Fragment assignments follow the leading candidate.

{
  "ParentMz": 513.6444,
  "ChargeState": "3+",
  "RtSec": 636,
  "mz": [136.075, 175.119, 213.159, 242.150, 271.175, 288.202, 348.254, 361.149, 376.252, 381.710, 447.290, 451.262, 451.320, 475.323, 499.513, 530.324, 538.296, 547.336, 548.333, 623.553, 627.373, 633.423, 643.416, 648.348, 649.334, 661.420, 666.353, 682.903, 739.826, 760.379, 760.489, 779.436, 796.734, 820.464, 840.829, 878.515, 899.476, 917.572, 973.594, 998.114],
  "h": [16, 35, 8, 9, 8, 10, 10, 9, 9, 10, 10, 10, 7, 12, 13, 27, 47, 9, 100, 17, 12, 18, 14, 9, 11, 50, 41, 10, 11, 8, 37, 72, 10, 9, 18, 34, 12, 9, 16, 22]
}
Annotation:
- 136.075: immonium Y
- 175.119: y1
- 213.159: int. IV
- 242.150: int. LQ
- 271.175: y2-NH3
- 288.202: y2
- 348.254: a1
- 376.252: b1
- 381.710: y6-NH3++
- 447.290: b2
- 451.262: y3
- 530.324: b3-H2O
- 538.296: y4
- 548.333: b3
- 633.423: a4
- 643.416: b4-H2O
- 648.348: y5-H2O
- 649.334: y5-NH3
- 661.420: b4
- 666.353: y5
- 760.489: b5
- 779.436: y6
- 878.515: y7
- 973.594: y8-H2O
Interpretation: (+304.21)-AATIVLQSYLR
Confidence: 99%
Elemental formula: C64[13C]7H120N16[15N]2O19; Calculated mass: 1537.9153 Da; Precursor error: -2.5 ppm; Intensity explained: 76%; Cleavages seen: 10 of 10; Protein match: Unconventional myosin-Va (MYO5A, Q9Y4I1); Observed mass: 1537.911 Da

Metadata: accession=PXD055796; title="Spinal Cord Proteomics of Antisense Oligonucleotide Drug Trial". Sample source (organism): Homo sapiens. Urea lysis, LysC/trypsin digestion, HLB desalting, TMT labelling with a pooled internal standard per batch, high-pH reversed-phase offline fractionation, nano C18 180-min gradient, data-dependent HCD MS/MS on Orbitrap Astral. Sample conditions: run type: fraction series; material: spinal cord tissue; extract: high-pH reversed-phase peptide fraction; fraction: 28. Digested with trypsin. Spectra from Orbitrap Astral, fragmentation method HCD.